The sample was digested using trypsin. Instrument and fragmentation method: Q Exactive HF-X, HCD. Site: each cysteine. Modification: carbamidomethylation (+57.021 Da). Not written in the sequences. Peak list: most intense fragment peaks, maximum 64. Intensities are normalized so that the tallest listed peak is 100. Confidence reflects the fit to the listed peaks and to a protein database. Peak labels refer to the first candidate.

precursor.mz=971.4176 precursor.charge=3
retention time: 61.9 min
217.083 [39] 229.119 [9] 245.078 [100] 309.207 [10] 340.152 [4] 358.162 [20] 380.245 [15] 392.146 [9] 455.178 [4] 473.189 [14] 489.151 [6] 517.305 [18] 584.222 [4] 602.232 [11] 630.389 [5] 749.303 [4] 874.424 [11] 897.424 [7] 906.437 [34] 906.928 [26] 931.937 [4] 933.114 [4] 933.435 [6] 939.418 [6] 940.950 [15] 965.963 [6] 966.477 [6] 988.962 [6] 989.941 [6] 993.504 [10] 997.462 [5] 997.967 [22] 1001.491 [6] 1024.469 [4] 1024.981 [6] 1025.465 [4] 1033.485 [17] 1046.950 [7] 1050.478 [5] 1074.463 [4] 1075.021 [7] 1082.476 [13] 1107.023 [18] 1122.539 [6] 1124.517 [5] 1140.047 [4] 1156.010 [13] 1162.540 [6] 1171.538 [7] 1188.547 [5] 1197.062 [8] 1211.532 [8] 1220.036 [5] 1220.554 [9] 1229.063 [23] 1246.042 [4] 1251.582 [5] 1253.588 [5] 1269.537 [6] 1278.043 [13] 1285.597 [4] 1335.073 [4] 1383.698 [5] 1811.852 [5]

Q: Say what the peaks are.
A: a(2) = 217.083, internal ID = 229.119, b(2) = 245.078, y(3) = 309.207, b(3)-H2O = 340.152, b(3) = 358.162, y(4) = 380.245, internal DEF = 392.146, b(4)-H2O = 455.178, b(4) = 473.189, y(5) = 517.305, b(5)-H2O = 584.222, b(5) = 602.232, y(6) = 630.389, b(6) = 749.303, y(16)-H2O^2+ = 897.424, y(16)^2+ = 906.437, y(17)-H3PO4^2+ = 940.950, y(17)^2+ = 989.941, y(9) = 993.504, y(18)-H3PO4^2+ = 997.967, y(19)-H3PO4^2+ = 1033.485, y(18)^2+ = 1046.950, y(19)-CH4SO^2+ = 1050.478, y(19)^2+ = 1082.476, y(20)-H3PO4^2+ = 1107.023, y(10) = 1122.539, y(20)^2+ = 1156.010, y(21)-H3PO4^2+ = 1171.538, y(21)-H2O^2+ = 1211.532, y(22)-H3PO4^2+ = 1229.063, y(22)-CH4SO^2+ = 1246.042, y(11) = 1251.582, y(22)-NH3^2+ = 1269.537, y(22)^2+ = 1278.043, y(23)-H3PO4^2+ = 1285.597, y(12) = 1383.698, y(16) = 1811.852

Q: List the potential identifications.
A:
1) DEIDEFANS[Phospho]PSEDK[Label:2H(4)]EESM[Oxidation]EIHATGK[Label:2H(4)] (confidence 98%)

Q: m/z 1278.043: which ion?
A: The peak at m/z 1278.043 is the ion y(22)^2+, which here means the last 22 residues (DEFANSPSEDKEESMEIHATGK), charge 2+.

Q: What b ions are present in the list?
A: b2, b3, b4, b5 and b6.